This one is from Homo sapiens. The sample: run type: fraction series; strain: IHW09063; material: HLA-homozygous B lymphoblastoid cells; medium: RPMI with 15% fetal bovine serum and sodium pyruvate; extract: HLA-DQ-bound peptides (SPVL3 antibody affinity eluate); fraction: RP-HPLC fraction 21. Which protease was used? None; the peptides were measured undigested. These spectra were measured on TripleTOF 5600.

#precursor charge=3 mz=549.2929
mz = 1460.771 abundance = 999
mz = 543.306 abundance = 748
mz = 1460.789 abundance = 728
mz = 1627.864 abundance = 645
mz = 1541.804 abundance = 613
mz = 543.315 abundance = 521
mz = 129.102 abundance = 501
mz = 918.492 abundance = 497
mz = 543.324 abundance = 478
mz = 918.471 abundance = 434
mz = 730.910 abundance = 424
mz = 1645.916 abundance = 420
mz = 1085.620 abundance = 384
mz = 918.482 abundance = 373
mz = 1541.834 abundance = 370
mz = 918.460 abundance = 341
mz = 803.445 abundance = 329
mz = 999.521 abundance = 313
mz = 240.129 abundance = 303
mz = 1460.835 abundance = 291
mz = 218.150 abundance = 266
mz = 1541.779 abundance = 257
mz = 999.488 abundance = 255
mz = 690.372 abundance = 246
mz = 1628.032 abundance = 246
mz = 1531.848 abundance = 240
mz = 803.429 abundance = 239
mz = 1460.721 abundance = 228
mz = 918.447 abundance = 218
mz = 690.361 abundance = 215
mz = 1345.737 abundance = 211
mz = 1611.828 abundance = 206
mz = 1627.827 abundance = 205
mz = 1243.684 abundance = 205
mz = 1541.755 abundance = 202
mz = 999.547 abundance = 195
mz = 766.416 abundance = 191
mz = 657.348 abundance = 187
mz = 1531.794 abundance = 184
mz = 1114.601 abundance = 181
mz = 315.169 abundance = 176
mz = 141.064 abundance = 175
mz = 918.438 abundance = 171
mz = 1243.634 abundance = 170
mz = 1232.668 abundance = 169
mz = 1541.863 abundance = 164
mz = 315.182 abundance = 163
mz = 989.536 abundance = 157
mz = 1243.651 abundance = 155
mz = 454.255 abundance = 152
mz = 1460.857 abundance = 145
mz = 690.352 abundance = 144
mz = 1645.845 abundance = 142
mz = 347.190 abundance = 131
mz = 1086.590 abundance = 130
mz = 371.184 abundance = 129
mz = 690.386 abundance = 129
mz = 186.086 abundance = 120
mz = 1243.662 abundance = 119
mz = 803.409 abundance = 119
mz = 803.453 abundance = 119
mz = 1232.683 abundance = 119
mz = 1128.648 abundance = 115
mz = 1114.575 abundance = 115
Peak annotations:
218.150: y(2)
347.190: y(3)
543.315: y(5)
1085.620: y(10)
543.306: y(10)²⁺
1232.668: y(11)
1345.737: y(12)
1460.771: y(13)
730.910: y(13)²⁺
1531.794: y(14)
766.416: y(14)²⁺
186.086: b(2)
1645.845: p
315.182: internal RGT
Top candidate: NADLFRGTLDPVEKA (0.99)
PTMs: none
Formula: C72H116N20O24
Calculated mass: 1644.8471 Da
Mass error: +5.9 ppm
Explained intensity: 27%
Bonds covered: 8 of 14
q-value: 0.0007
Species: Homo sapiens
Observed mass: 1644.857 Da